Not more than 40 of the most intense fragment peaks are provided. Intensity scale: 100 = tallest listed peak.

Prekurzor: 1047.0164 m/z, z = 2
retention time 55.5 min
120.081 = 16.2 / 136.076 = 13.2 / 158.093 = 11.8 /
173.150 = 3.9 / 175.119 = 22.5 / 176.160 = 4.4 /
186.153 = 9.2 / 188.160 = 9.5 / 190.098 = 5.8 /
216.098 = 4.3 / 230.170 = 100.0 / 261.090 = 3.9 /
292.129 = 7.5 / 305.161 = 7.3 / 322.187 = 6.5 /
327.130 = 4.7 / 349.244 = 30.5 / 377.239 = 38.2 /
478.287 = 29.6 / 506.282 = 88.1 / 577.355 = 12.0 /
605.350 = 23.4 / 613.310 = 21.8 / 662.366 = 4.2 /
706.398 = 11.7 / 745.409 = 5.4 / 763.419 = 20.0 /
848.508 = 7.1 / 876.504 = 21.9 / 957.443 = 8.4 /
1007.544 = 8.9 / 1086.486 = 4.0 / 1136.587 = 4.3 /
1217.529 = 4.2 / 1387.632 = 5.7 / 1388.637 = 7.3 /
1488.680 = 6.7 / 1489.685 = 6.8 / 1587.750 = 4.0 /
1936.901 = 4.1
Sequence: [+229.1629]-FEVTGLMENTEYQFR
Assignment confidence: confident
Modified residues: a TMT 6/10/11-plex tag on the N-terminus; Intensity explained: 92%; Cleavages seen: 11 of 14; Taxon: Mus musculus; Measured neutral mass: 2092.018 Da; Residues whose order the peaks leave open: N9-E11, Y12-Q13
Matched peaks:
  120.081 Imm-F
  136.076 Imm-Y
  158.093 y1-NH3
  175.119 y1
  216.098 int(NT)
  230.170 whole tag
  261.090 int(ME)
  292.129 int(YQ)
  305.161 y2-NH3
  322.187 y2
  349.244 a1
  377.239 b1
  478.287 a2
  506.282 b2
  577.355 a3
  605.350 b3
  613.310 y4
  706.398 b4
  745.409 b5-H2O
  763.419 b5
  848.508 a6
  876.504 b6
  957.443 y7
  1007.544 b7
  1086.486 y8
  1136.587 b8
  1217.529 y9
  1387.632 y11
  1388.637 y11 13C
  1488.680 y12
  1489.685 y12 13C
  1587.750 y13

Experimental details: This one is from Mus musculus. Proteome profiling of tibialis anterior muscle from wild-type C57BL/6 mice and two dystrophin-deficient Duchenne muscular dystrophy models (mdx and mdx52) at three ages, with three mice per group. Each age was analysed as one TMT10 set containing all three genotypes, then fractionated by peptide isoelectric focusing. Recorded for this sample: strain: C57BL/6 background; material: tibialis anterior muscle; health: mixed: healthy and Duchenne muscular dystrophy models; time: 80 weeks of age; multiplexed genotypes: wild type, mdx, mdx52 (3 mice each); fraction: IEF fraction 31. The protein sample was treated with trypsin for digestion. Which instrument and fragmentation? Q Exactive and HCD.